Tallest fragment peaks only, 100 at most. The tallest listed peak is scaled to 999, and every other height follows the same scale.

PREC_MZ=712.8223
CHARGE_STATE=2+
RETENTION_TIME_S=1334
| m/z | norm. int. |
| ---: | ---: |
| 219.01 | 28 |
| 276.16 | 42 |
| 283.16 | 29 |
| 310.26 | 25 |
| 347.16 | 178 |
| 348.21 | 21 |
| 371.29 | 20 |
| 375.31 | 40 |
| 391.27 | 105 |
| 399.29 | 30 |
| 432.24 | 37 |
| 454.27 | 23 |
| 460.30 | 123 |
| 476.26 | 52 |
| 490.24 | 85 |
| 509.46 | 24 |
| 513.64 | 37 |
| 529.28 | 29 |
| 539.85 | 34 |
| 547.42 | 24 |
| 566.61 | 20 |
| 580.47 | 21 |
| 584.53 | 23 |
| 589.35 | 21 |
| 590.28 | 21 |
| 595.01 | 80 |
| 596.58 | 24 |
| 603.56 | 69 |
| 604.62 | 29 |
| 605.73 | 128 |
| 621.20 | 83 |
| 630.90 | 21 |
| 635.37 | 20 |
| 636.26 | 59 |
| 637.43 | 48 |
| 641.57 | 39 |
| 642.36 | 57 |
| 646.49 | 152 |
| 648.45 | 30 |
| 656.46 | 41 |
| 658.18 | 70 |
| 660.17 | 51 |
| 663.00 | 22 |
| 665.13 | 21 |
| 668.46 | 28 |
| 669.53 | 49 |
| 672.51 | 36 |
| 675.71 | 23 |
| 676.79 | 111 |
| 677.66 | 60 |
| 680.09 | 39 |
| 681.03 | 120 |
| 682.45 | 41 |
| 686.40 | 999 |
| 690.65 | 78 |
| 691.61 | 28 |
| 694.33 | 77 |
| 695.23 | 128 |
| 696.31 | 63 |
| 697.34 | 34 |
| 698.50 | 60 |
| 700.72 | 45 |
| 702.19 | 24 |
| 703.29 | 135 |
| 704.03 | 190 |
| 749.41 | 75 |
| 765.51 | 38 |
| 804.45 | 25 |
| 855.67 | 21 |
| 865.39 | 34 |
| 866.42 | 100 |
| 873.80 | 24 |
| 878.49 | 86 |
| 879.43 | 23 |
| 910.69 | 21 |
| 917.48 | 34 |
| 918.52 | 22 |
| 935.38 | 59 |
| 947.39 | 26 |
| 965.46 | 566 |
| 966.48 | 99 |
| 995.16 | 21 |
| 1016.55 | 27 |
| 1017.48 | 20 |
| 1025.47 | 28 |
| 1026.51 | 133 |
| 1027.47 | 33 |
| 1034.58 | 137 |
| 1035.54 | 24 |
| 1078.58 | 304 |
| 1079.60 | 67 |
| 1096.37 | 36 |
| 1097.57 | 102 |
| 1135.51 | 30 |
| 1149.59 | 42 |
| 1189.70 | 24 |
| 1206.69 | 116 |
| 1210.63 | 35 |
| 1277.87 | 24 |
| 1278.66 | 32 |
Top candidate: M[Oxidation]AQISEQMVDEK
Confidence in the match: 0.99
Mods: oxidation on M1
Chemical formula: C57H97N15O23S2
Theoretical neutral mass: 1423.6323 Da
Mass error: -1.6 ppm
Explained intensity: 39%
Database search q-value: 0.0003
From protein: Lactate utilization protein A (lutA, O07020)
Position in protein: 181-192
Taxon: Bacillus subtilis
Precursor neutral mass: 1423.630 Da
Stretches of unproven order: M1-A2
Ions assigned:
  276.16 y2
  347.16 b3
  391.27 y3
  432.24 a4
  460.30 b4
  490.24 y4
  529.28 b5-H2O
  547.42 b5
  595.01 y10-H2O++
  621.20 y5
  704.03 p-H2O++
  749.41 y6
  804.45 b7
  878.49 y7
  879.43 y7 isotope
  917.48 b8-H2O
  935.38 b8
  965.46 y8
  966.48 y8 isotope
  1016.55 b9-H2O
  1034.58 b9
  1035.54 b9 isotope
  1078.58 y9
  1079.60 y9 isotope
  1149.59 b10
  1206.69 y10
  1278.66 b11

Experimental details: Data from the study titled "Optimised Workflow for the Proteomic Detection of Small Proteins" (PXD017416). Source organism: Bacillus subtilis subsp. subtilis str. 168. Experimental condition: strain: 168 trp+; material: cells (intracellular proteins); extract: Lys-C digest; method: LTQ Orbitrap Elite, CID. The data were collected using CID fragmentation. Fragment tolerance: 0.5 m/z.